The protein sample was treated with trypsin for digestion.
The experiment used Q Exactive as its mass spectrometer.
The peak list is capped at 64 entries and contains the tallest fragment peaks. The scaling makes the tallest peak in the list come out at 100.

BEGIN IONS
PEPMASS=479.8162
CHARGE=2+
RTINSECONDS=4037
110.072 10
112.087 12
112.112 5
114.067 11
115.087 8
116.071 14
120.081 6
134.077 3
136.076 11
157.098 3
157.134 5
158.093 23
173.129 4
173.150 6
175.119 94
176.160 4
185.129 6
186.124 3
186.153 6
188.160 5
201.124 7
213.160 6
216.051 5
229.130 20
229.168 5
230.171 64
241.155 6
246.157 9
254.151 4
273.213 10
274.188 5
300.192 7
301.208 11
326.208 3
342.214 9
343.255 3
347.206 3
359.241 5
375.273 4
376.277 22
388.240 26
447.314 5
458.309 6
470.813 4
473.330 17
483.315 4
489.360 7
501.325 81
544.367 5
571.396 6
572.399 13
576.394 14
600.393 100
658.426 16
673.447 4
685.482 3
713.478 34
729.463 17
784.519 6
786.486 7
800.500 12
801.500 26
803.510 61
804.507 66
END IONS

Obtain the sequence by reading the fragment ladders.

The precursor ion (m/z 479.8162, charge 2+) has a neutral mass of 957.618 Da.

y ladder as read from the C-terminus, with water plus a proton (19.018) as the base:
y1 175.119: +156.101 = R
y2 246.157: +71.038 = A
y3 359.241: +113.084 = L/I
y4 458.309: +99.068 = V
y5 571.396: +113.087 = L/I
y6 658.426: +87.030 = S
From: last y ion; to: whole peptide (MH+); difference: 300.20 = A with the terminal +229.16

Take a proton (1.007) as the start and read the b series from the N-terminus:
b1 301.208: +300.201 = A with the terminal +229.16
b2 388.240: +87.032 = S
b3 501.325: +113.085 = L/I
b4 600.393: +99.068 = V
b5 713.478: +113.085 = L/I
b6 784.519: +71.041 = A
From the last b ion to the whole peptide (MH+, less water): 156.10 = R

So the match is [TMT6plex]-ASLVLAR, and its mass works out to 957.617 Da. Note that the steps do not separate L from I.

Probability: 0.99
Marked peaks: 112.087 -> imm R-NH3 | 157.134 -> internal LA-CO | 158.093 -> y1-NH3 | 173.129 -> internal SL-CO | 175.119 -> y1 | 185.129 -> internal LA | 201.124 -> internal SL | 213.160 -> internal LV | 229.130 -> y2-NH3 | 230.171 -> whole tag | 246.157 -> y2 | 273.213 -> a1 | 300.192 -> internal SLV | 301.208 -> b1 | 342.214 -> y3-NH3 | 359.241 -> y3 | 388.240 -> b2 | 458.309 -> y4 | 470.813 -> parent-H2O++ | 473.330 -> a3 | 483.315 -> b3-H2O | 501.325 -> b3 | 571.396 -> y5 | 572.399 -> a4 | 600.393 -> b4 | 658.426 -> y6 | 685.482 -> a5 | 713.478 -> b5 | 784.519 -> b6